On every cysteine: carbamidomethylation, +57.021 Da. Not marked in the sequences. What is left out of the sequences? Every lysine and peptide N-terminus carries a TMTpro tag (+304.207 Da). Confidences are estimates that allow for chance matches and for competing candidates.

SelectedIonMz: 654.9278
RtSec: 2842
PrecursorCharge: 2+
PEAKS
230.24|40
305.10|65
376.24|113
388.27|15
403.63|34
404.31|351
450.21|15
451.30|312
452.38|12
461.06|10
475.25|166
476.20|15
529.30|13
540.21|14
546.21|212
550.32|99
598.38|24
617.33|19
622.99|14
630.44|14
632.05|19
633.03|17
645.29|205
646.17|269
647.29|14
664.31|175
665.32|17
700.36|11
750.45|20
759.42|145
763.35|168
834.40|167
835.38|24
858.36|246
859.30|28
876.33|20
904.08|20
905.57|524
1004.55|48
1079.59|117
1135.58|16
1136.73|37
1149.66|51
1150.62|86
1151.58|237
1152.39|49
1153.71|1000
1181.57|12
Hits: {"VAAVNVK": 0.99}
Chemical formula: C47[13C]14H107N11[15N]4O15; Calculated monoisotopic mass: 1307.8422 Da; Precursor error: -0.9 ppm; Bonds covered: 6 of 6; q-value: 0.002; Measured neutral mass: 1307.841 Da
Ions assigned:
451.30 y1
550.32 y2
664.31 y3
763.35 y4
834.40 y5
905.57 y6
404.31 b1
475.25 b2
546.21 b3
645.29 b4
759.42 b5
858.36 b6
376.24 a1
452.38 y1 13C
476.20 b2 13C
665.32 y3 13C
835.38 y5 13C
859.30 b6 13C

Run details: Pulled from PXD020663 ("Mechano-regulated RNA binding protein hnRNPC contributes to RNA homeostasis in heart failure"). The sample originates from Homo sapiens. Digestion of the proteins employed trypsin. Instrument = Orbitrap Fusion Lumos; fragmentation = CID. Low-resolution MS/MS; allow 0.5 m/z on fragment masses.